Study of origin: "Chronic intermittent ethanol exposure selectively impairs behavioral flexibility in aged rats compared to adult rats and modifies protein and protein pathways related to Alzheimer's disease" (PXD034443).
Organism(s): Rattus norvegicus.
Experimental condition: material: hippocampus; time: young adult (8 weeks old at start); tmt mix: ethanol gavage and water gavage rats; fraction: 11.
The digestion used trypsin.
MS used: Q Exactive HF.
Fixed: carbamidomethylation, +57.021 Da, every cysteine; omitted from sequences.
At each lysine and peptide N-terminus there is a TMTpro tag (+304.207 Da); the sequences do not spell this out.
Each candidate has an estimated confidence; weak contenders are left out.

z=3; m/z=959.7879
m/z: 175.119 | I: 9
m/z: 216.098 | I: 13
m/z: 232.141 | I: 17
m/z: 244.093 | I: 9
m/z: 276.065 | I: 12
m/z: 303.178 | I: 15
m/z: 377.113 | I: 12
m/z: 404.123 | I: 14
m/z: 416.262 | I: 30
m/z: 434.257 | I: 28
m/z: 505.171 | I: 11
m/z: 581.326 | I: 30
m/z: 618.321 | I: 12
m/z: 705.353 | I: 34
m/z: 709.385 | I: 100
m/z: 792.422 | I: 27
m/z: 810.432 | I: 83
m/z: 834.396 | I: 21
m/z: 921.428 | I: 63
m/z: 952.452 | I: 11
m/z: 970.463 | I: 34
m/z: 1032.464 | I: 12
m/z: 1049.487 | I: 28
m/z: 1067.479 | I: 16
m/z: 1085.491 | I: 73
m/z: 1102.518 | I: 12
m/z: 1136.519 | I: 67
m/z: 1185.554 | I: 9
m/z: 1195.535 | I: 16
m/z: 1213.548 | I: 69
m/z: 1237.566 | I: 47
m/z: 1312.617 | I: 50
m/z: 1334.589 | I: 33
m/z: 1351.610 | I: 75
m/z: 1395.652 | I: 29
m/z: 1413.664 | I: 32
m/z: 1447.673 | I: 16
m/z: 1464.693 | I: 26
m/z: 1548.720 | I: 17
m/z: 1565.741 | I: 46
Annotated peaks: 175.119 = y1; 216.098 = internal NT; 232.141 = y2; 244.093 = internal DQ; 276.065 = internal CD; 303.178 = y3; 377.113 = internal TCD; 404.123 = internal CDQ; 416.262 = y4; 434.257 = b1; 505.171 = internal QTCD; 581.326 = b2; 618.321 = y6; 705.353 = y7; 709.385 = b3; 792.422 = b4-H2O; 810.432 = b4; 834.396 = y8; 921.428 = y9; 952.452 = b5-H2O; 970.463 = b5; 1032.464 = y10-NH3; 1049.487 = y10; 1067.479 = b6-H2O; 1085.491 = b6; 1136.519 = y11; 1185.554 = a7; 1195.535 = b7-H2O; 1213.548 = b7; 1237.566 = y12; 1312.617 = b8; 1334.589 = y13-NH3; 1351.610 = y13; 1395.652 = b9-H2O; 1413.664 = b9; 1447.673 = y14-NH3; 1464.693 = y14; 1548.720 = y15-NH3; 1565.741 = y15
Candidate: EFQTCDQVTLNTSQSESSDLAGR (high, 99%)
Formula: C111[13C]7H190N32[15N]2O47S | Precursor error: -0.0 ppm | Bond coverage: 21 of 22 | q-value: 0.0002 | Protein match: Similar to CG31653-PA, isoform CRA_a (Bltp3b, A6IFS5) | Protein positions: 740-762 | Taxon: Rattus norvegicus